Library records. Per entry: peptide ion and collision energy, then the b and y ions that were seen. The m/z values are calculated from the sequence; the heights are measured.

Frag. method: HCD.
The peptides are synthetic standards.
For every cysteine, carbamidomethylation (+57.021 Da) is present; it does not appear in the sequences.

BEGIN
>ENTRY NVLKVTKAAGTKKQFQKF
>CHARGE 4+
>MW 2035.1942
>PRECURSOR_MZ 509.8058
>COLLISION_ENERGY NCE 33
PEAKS
166.09 = 100 "y1", 214.12 = 21 "b2", 294.18 = 17 "y2", 327.20 = 6 "b3", 413.23 = 2 "y6(2+)", 418.57 = 4 "y11(3+)", 422.24 = 2 "y3", 427.78 = 2 "b8(2+)", 461.27 = 4 "y12(3+)", 477.28 = 2 "y7(2+)",
494.95 = 2 "y13(3+)", 527.98 = 8 "y14(3+)", 556.32 = 10 "y9(2+)", 569.31 = 5 "y4", 570.67 = 17 "y15(3+)", 591.84 = 21 "y10(2+)", 608.37 = 42 "y16(3+)", 627.35 = 26 "y11(2+)", 641.39 = 5 "y17(3+)", 655.41 = 3 "b6",
691.40 = 7 "y12(2+)", 697.37 = 3 "y5", 741.92 = 14 "y13(2+)", 791.46 = 24 "y14(2+)", 825.46 = 4 "y6", 855.51 = 5 "y15(2+)"
END

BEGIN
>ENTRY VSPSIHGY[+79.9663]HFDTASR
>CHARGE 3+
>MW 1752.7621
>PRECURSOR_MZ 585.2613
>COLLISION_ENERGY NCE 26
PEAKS
175.12 = 4 "y1", 187.11 = 17 "b2", 434.24 = 6 "y4", 529.73 = 4 "b9(2+)", 549.26 = 8 "y5", 567.22 = 11 "y9(2+)", 635.75 = 21 "y10(2+)", 692.30 = 8 "y11(2+)", 696.33 = 6 "y6", 735.81 = 15 "y12(2+)",
784.34 = 100 "y13(2+)", 827.85 = 17 "y14(2+)"
END

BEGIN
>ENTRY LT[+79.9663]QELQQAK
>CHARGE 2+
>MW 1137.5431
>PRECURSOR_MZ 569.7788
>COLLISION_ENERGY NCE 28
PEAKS
147.11 = 24 "y1", 218.15 = 27 "y2", 295.11 = 27 "b2", 346.21 = 30 "y3", 422.73 = 12 "y7(2+)", 474.27 = 50 "y4", 587.35 = 66 "y5", 716.39 = 100 "y6", 844.45 = 72 "y7", 1025.47 = 9 "y8"
END